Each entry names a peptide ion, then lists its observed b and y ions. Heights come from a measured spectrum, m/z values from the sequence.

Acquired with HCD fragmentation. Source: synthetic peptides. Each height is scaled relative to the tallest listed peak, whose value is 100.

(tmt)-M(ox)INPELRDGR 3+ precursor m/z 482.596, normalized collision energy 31
175.119 : 5% (y1)
232.140 : 59% (y2)
308.680 : 100% (y5²⁺)
347.167 : 5% (y3)
377.206 : 5% (b1)
421.728 : 7% (y7²⁺)
478.749 : 3% (y8²⁺)
490.290 : 4% (b2)
535.291 : 7% (y9²⁺)
550.310 : 1% (b7²⁺)
604.333 : 14% (b3)
607.824 : 24% (b8²⁺)
616.353 : 1% (y5)
636.334 : 2% (b9²⁺)
830.428 : 10% (b5)
842.448 : 2% (y7)

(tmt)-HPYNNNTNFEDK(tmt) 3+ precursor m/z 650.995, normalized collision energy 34
314.176 : 3% (b3²⁺)
367.229 : 100% (b1)
371.198 : 24% (b4²⁺)
376.276 : 64% (y1)
384.210 : 2% (y4²⁺)
428.219 : 34% (b5²⁺)
464.282 : 4% (b2)
485.241 : 39% (b6²⁺)
491.303 : 80% (y2)
535.764 : 17% (b7²⁺)
548.777 : 3% (y7²⁺)
592.786 : 13% (b8²⁺)
620.345 : 80% (y3)
627.345 : 24% (b3)
666.320 : 6% (b9²⁺)
741.388 : 18% (b4)
767.414 : 55% (y4)
855.431 : 16% (b5)
881.457 : 37% (y5)
969.474 : 10% (b6)
982.504 : 12% (y6)
1184.565 : 3% (b8)

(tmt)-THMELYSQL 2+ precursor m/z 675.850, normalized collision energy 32
132.102 : 2% (y1)
260.160 : 7% (y2)
331.218 : 2% (b1)
347.193 : 6% (y3)
364.684 : 84% (b4²⁺)
421.226 : 100% (b5²⁺)
468.277 : 16% (b2)
502.757 : 17% (b6²⁺)
510.256 : 2% (y4)
546.273 : 13% (b7²⁺)
599.317 : 10% (b3)
610.303 : 5% (b8²⁺)
728.360 : 40% (b4)
841.444 : 44% (b5)
1004.507 : 22% (b6)
1091.539 : 8% (b7)

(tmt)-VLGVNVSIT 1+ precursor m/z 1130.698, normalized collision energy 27
329.239 : 42% (b1)
442.323 : 56% (b2)
499.344 : 35% (b3)
533.293 : 2% (y5)
598.413 : 88% (b4)
712.456 : 78% (b5)
802.467 : 10% (y8)
811.524 : 100% (b6)
898.556 : 60% (b7)
1011.640 : 31% (b8)

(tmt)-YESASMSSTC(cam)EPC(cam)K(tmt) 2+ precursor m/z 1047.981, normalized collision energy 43
376.276 : 61% (y1)
393.234 : 57% (b1)
522.276 : 73% (b2)
536.306 : 22% (y2)
609.308 : 59% (b3)
633.359 : 100% (y3)
680.345 : 42% (b4)
762.402 : 8% (y4)
767.377 : 50% (b5)
898.418 : 16% (b6)
922.432 : 5% (y5)
985.450 : 15% (b7)
1023.480 : 2% (y6)
1072.482 : 4% (b8)
1110.512 : 2% (y7)
1173.530 : 4% (b9)
1197.544 : 2% (y8)

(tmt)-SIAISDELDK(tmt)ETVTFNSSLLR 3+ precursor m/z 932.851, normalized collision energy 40
175.119 : 63% (y1)
288.203 : 9% (y2)
317.202 : 80% (b1)
401.287 : 7% (y3)
430.286 : 63% (b2)
488.319 : 8% (y4)
501.323 : 100% (b3)
575.351 : 10% (y5)
614.407 : 43% (b4)
689.394 : 9% (y6)
701.440 : 11% (b5)
765.943 : 11% (b10²⁺)
812.467 : 52% (y12²⁺)
816.466 : 60% (b6)
830.464 : 22% (b11²⁺)
836.462 : 14% (y7)
869.980 : 6% (y13²⁺)
880.988 : 16% (b12²⁺)
926.523 : 7% (y14²⁺)
930.522 : 11% (b13²⁺)
937.510 : 29% (y8)
945.509 : 28% (b7)
981.046 : 8% (b14²⁺)
991.044 : 16% (y15²⁺)
1036.579 : 16% (y9)
1048.557 : 3% (y16²⁺)
1054.580 : 4% (b15²⁺)
1058.593 : 8% (b8)
1092.073 : 7% (y17²⁺)
1111.601 : 5% (b16²⁺)
1137.626 : 32% (y10)
1148.615 : 6% (y18²⁺)
1173.620 : 32% (b9)
1184.134 : 8% (y19²⁺)
1240.676 : 3% (y20²⁺)
1266.669 : 20% (y11)
1311.718 : 7% (b20²⁺)
1623.927 : 4% (y12)